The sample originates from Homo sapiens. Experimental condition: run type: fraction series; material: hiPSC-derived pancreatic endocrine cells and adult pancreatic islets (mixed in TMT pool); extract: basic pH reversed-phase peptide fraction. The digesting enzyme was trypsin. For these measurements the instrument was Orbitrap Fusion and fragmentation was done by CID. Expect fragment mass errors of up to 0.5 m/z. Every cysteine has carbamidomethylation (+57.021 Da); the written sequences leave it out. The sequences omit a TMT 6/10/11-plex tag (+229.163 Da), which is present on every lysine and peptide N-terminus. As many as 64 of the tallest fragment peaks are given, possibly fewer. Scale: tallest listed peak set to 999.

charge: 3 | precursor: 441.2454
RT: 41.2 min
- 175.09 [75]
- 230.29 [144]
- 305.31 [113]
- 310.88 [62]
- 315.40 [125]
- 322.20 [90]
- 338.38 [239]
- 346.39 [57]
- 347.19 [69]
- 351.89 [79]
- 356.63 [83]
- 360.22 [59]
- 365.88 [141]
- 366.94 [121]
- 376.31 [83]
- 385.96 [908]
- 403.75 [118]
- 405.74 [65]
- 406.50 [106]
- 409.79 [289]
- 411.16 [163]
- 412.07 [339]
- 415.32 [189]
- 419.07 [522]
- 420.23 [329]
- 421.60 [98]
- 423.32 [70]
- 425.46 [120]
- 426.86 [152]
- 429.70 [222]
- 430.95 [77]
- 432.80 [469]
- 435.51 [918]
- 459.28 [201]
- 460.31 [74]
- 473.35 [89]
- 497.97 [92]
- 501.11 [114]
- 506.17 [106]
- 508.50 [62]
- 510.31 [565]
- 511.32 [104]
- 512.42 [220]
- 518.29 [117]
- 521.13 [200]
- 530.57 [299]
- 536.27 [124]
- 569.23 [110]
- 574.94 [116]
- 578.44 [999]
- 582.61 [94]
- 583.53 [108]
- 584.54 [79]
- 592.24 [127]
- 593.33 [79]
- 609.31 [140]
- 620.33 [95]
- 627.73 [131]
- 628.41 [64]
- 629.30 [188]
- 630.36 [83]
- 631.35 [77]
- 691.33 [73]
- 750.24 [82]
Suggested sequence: YQATGLHFR
Reliability: confident
Modified residues: only the fixed ones | Precursor mass error: +0.2 ppm | Explained intensity: 22% | Bond coverage: 7 of 8 | Protein match: Ras GTPase-activating-like protein IQGAP3 (IQGAP3, Q86VI3) | Species: Homo sapiens | Measured neutral mass: 1320.714 Da
Peak labels: y1 = 175.09 | y2 = 322.20 | y3 = 459.28 | y3++ = 230.29 | y5 = 629.30 | y5++ = 315.40 | y6++ = 365.88 | b2 = 521.13 | b3 = 592.24 | b4++ = 347.19 | b5 = 750.24 | b6-H2O++ = 423.32 | precursor-H2O+++ = 435.51 | y3 isotope = 460.31 | y5 isotope = 630.36